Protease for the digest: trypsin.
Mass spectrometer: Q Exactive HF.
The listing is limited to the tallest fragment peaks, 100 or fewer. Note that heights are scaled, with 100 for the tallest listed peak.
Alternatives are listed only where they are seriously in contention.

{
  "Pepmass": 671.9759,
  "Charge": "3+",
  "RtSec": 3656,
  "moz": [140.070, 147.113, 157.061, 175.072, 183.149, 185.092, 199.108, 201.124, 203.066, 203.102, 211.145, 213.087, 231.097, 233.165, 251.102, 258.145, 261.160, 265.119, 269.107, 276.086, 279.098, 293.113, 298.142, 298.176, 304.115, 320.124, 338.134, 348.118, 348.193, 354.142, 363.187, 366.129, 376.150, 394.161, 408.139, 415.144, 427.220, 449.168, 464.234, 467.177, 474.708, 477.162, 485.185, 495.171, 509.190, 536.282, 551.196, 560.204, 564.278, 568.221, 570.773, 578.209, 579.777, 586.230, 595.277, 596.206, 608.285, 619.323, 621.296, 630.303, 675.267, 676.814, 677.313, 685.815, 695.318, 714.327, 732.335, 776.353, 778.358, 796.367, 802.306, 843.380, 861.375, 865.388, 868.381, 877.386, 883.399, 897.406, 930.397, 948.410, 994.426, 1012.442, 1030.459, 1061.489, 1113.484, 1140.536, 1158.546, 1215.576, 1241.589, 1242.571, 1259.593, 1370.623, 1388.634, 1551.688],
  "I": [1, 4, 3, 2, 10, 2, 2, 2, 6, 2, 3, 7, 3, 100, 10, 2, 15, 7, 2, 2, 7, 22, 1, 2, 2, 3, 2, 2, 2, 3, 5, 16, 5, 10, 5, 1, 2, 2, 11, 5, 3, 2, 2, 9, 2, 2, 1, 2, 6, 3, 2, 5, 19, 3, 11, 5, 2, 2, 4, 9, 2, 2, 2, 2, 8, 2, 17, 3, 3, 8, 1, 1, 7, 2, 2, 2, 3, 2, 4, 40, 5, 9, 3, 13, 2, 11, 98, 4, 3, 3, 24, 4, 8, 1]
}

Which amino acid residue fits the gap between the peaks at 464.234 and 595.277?
The separation is 131.043, consistent with methionine (M) at residue mass 131.040.

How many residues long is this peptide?
The peptide has 17 residues.

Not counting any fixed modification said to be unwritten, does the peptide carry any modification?
No, none to report.

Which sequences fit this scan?
FISDYETPISEHMTSEK - firm

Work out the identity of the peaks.
147.113: y(1)
363.187: y(3)
464.234: y(4)
595.277: y(5)
298.142: y(5)²⁺
732.335: y(6)
861.375: y(7)
948.410: y(8)
474.708: y(8)²⁺
1061.489: y(9)
1158.546: y(10)
579.777: y(10)²⁺
1259.593: y(11)
630.303: y(11)²⁺
1388.634: y(12)
1551.688: y(13)
776.353: y(13)²⁺
877.386: y(15)²⁺
261.160: b(2)
348.193: b(3)
258.145: y(2)-H2O
714.327: y(6)-H2O
930.397: y(8)-H2O
1140.536: y(10)-H2O
570.773: y(10)-H2O²⁺
1241.589: y(11)-H2O
1242.571: y(11)-NH3
621.296: y(11)-H2O²⁺
1370.623: y(12)-H2O
685.815: y(12)-H2O²⁺
868.381: y(15)-H2O²⁺
233.165: a(2)
175.072: internal SD-CO
183.149: internal PI-CO
199.108: internal TP
201.124: internal IS
203.066: internal SD
203.102: internal ET-CO
211.145: internal PI
213.087: internal ET-H2O
231.097: internal ET
251.102: internal DY-CO
265.119: internal YE-CO
269.107: internal HM
279.098: internal DY
293.113: internal YE
298.176: internal PIS
348.118: internal SDY-H2O
354.142: internal SEH
366.129: internal SDY
376.150: internal YET-H2O
394.161: internal YET
408.139: internal DYE
427.220: internal PISE
449.168: internal MTSE
485.185: internal SEHM
495.171: internal SDYE
509.190: internal DYET
564.278: internal PISEH
695.318: internal PISEHM

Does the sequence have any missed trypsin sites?
Zero.

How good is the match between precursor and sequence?
The calculated value is m/z 671.9752, and the resulting error is +1.1 ppm.

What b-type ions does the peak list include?
b2 and b3.